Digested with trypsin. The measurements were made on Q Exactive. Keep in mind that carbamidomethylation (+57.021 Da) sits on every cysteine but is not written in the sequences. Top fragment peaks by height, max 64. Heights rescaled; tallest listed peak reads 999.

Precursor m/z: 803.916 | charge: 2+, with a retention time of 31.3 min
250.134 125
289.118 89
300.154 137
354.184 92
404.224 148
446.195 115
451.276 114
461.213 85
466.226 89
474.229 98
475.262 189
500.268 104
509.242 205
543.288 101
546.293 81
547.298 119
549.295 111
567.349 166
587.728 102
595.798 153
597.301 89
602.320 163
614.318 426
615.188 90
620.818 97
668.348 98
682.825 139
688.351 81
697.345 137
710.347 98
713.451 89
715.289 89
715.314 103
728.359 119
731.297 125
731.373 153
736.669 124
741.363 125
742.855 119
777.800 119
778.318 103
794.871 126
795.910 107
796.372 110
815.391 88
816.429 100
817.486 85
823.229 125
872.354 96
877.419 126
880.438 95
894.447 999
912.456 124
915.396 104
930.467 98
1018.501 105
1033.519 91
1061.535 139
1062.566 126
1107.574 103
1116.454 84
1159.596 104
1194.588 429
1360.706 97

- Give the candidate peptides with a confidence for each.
  VAELSNVYNAAAAASR
Est. probability: 0.99

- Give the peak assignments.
    404.224 y4
  475.262 y5
  546.293 y6
  731.373 y8
  894.447 y9
  1107.574 y11
  1194.588 y12
  300.154 b3
  500.268 b5
  614.318 b6
  1061.535 b10
  877.419 y9-NH3
  710.347 y14-NH3²⁺

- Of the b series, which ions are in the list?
  b3, b5, b6 and b10.

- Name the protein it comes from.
  Uncharacterized protein (CHLRE_09g394350v5, A0A2K3DDA3), residues 328 to 343.

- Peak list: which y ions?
  y4, y5, y6, y8, y9, y11 and y12.

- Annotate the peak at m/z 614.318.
  m/z 614.318: b6, the first 6 residues (VAELSN), charge 1+.